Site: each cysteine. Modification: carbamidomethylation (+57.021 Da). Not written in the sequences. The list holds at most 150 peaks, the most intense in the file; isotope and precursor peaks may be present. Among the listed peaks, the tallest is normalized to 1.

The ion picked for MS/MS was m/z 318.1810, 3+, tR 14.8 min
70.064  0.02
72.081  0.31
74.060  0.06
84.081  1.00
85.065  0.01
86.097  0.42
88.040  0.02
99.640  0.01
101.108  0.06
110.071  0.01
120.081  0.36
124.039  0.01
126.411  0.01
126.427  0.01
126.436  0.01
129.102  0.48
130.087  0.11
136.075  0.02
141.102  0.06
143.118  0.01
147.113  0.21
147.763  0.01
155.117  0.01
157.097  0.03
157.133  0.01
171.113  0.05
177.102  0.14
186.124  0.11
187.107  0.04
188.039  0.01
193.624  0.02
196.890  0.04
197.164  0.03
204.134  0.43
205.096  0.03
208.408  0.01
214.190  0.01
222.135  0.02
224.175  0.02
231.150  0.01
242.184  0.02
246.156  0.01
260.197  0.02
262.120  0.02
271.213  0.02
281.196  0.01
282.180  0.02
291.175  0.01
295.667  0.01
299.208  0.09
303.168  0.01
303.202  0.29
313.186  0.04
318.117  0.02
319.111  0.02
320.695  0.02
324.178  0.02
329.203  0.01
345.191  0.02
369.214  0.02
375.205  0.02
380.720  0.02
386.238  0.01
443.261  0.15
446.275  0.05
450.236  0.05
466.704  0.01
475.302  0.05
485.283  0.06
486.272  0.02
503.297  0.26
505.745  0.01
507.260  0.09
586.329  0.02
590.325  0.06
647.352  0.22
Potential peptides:
  KLGFGM[Oxidation]VGK (0.99)
Modified residues: oxidation on M6
Chemical formula: C43H73N11O11S
Theoretical neutral mass: 951.5212 Da
Error: -0.0 ppm
Explained intensity: 90%
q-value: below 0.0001
Protein match: Arf-GAP domain-containing protein (SMACR_09463, A0A8S8ZI51)
Protein positions: 342-350
Fragment annotation:
147.113	y1
74.060	y1++
204.134	y2
303.202	y3
450.236	y4
507.260	y5
242.184	b2
299.208	b3
446.275	b4
503.297	b5
375.205	b7++
129.102	y1-H2O
130.087	y1-NH3
186.124	y2-H2O
187.107	y2-NH3
386.238	y4-CH4SO
443.261	y5-CH4SO
590.325	y6-CH4SO
647.352	y7-CH4SO
224.175	b2-H2O
281.196	b3-H2O
282.180	b3-NH3
141.102	b3-H2O++
485.283	b5-H2O
486.272	b5-NH3
101.108	a1
214.190	a2
271.213	a3
475.302	a5
143.118	int LG-CO
157.097	int VG
171.113	int LG
177.102	int GF-CO
205.096	int GF
262.120	int GFG
72.081	Imm-V
84.081	Imm-K-NH3
86.097	Imm-L/I
120.081	Imm-F

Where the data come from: The sample analysed here came from Sordaria macrospora. Sample conditions: strain: R19027 (wild type); genotype: wild type; genome: PRJNA391581; material: mycelium; time: 7 days; medium: BMM liquid medium; method: trypsin digestion, pH 8. The digesting enzyme was trypsin.